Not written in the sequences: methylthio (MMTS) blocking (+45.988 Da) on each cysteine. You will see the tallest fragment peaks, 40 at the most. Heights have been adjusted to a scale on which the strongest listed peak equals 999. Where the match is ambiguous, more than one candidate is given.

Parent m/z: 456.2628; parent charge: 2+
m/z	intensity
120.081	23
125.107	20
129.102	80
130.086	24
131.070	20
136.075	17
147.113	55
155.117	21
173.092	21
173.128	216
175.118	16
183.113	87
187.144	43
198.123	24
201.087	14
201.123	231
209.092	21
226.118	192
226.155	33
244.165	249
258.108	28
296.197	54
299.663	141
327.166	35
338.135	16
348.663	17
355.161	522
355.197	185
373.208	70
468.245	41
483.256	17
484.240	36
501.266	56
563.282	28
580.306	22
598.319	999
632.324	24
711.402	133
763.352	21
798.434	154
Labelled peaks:
ion	m/z
y1-H2O	129.102
y1-NH3	130.086
y1	147.113
a2	173.128
b2-H2O	183.113
internal PQ-CO	198.123
b2	201.123
internal PQ	226.118
y2-H2O	226.155
y2	244.165
internal QE	258.108
b3-H2O	296.197
y5²⁺	299.663
internal PQE	355.161
y3-H2O	355.197
y3	373.208
internal IPQE	468.245
y4-H2O	483.256
y4-NH3	484.240
y4	501.266
y5-H2O	580.306
y5	598.319
y6	711.402
y7	798.434
Rank 1: LSIPQEPK
Match confidence: very high
Mods: none; Calculated monoisotopic mass: 910.5124 Da; Precursor mass error: -1.5 ppm; Matched intensity: 91%; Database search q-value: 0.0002; Order taken from the database: none

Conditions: The sample analysed here came from Marchantia polymorpha. The proteins had been digested by trypsin. Instrument: Orbitrap Exploris 480; fragmentation: HCD.